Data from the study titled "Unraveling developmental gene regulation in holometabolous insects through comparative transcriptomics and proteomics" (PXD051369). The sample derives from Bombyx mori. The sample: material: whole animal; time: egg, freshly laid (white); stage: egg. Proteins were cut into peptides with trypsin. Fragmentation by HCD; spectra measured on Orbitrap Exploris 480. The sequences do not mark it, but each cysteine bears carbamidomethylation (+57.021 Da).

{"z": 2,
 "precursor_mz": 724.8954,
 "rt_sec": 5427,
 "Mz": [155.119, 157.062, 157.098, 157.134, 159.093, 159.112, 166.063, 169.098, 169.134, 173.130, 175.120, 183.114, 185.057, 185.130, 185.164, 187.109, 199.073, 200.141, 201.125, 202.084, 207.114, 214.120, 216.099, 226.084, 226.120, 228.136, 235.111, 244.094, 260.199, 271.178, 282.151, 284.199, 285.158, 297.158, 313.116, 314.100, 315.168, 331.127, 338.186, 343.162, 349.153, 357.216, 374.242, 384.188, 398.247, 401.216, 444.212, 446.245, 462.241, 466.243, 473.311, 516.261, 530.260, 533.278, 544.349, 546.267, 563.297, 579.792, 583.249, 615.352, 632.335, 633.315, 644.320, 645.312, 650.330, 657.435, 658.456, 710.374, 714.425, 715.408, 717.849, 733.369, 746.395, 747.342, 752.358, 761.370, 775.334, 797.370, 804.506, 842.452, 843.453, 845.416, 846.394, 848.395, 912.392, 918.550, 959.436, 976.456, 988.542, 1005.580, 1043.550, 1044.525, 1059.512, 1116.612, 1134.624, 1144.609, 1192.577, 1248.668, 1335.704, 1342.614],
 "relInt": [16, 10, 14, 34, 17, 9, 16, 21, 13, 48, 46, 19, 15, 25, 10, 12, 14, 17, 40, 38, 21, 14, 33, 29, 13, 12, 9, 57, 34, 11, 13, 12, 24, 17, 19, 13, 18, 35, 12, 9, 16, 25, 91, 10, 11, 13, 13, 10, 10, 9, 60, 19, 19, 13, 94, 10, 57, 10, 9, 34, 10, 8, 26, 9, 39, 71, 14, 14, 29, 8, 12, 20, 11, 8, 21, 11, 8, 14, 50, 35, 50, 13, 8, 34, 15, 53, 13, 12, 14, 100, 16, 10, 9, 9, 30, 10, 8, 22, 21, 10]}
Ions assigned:
| m/z | ion |
|---|---|
| 260.20 | y2 |
| 374.24 | y3 |
| 473.31 | y4 |
| 544.35 | y5 |
| 657.44 | y6 |
| 804.51 | y7 |
| 918.55 | y8 |
| 1005.58 | y9 |
| 1134.62 | y10 |
| 1248.67 | y11 |
| 1335.70 | y12 |
| 201.13 | b2 |
| 315.17 | b3 |
| 444.21 | b4 |
| 357.22 | y3-NH3 |
| 1116.61 | y10-H2O |
| 183.11 | b2-H2O |
| 297.16 | b3-H2O |
| 775.33 | b7-NH3 |
| 173.13 | a2 |
| 285.16 | int(AVN) |
| 313.12 | int(SNE-H2O) |
| 331.13 | int(SNE) |
| 349.15 | int(SNF) |
| 446.25 | int(NFLA) |
| 462.24 | int(SNFL) |
Putative peptide: LSNESNFLAVNLK (0.99)
PTMs: none | Calculated mass: 1447.7671 Da | Mass error: +6.3 ppm | Backbone bonds with an ion: 11 of 12 | Observed mass: 1447.776 Da | Order not fixed by the main ion series: L12-K13
Probable second peptide in the scan: AIVM(+15.99)AHAPDHVEFSVSFQDM(+15.99)SPQYR, charge 4, m/z 724.34; its peaks: y1 175.12, b2 185.13, b3 284.20, y2 338.19, y3 466.24, y4 563.30, y5 650.33, b7 710.37, y6 797.37, y7 912.39, b10 1059.51